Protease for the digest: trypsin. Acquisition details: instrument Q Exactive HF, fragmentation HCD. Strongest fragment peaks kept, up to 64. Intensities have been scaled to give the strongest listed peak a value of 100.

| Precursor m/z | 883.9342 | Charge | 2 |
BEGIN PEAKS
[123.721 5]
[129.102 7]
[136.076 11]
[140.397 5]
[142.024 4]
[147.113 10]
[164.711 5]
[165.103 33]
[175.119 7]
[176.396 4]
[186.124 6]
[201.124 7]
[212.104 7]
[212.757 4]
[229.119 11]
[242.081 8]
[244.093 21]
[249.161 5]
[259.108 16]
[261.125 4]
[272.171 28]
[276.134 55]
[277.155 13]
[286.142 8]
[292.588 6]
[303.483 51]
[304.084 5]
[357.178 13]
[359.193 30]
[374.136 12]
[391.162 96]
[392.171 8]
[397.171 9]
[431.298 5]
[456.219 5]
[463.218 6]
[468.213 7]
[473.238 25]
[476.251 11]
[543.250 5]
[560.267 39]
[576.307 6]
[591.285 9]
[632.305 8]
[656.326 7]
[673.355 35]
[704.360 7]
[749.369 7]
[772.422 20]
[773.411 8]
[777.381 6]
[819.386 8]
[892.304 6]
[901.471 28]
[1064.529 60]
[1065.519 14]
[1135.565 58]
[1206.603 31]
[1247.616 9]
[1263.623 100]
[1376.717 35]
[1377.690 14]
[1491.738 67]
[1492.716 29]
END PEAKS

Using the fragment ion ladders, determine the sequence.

The precursor appears at m/z 883.9342 with charge 2+; its neutral mass is 1765.854 Da.

The y ladder begins at 19.018 (water plus a proton) and is read from the C-terminus:
y1 147.113: +128.095 = K
y3 359.193: +212.080 = tentatively D + P, order unknown
y4 473.238: +114.045 = N
y5 560.267: +87.029 = S
y6 673.355: +113.088 = L/I
y7 772.422: +99.067 = V
y8 901.471: +129.049 = E
y9 1064.529: +163.058 = Y
y10 1135.565: +71.036 = A
y11 1206.603: +71.038 = A
y12 1263.623: +57.020 = G
y13 1376.717: +113.094 = L/I
y14 1491.738: +115.021 = D
Step from the final y ion to the whole peptide (MH+): 275.12 = tentatively F + Q, or K + M(+15.99), order unknown

Take a proton (1.007) as the start and read the b series from the N-terminus:
b2 276.134: +275.127 = tentatively F + Q, or K + M(+15.99), order unknown
b3 391.162: +115.028 = D
b? 632.305: +241.143 = tentatively L/I + Q, order unknown

From these steps alone: <gap 275.127>DLGAAYEVLSN<gap 212.080>K. Each L may be isoleucine.

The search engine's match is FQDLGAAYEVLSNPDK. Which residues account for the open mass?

275.127: FQ, 275.127 by calculation
212.080: PD, 212.080 by calculation
Total: 1765.852 Da calculated, 1765.854 Da from the precursor.

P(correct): 99%
Explained peaks: 147.113 y1, 359.193 y3, 473.238 y4, 560.267 y5, 673.355 y6, 772.422 y7, 901.471 y8, 1064.529 y9, 1135.565 y10, 1206.603 y11, 1263.623 y12, 1376.717 y13, 1491.738 y14, 276.134 b2, 391.162 b3, 632.305 b6, 129.102 y1-H2O, 656.326 y6-NH3, 259.108 b2-NH3, 374.136 b3-NH3, 201.124 int. LS, 212.104 int. NP, 229.119 int. DL, 244.093 int. QD, 286.142 int. DLG, 357.178 int. QDL, 463.218 int. AYEV, 136.076 imm. Y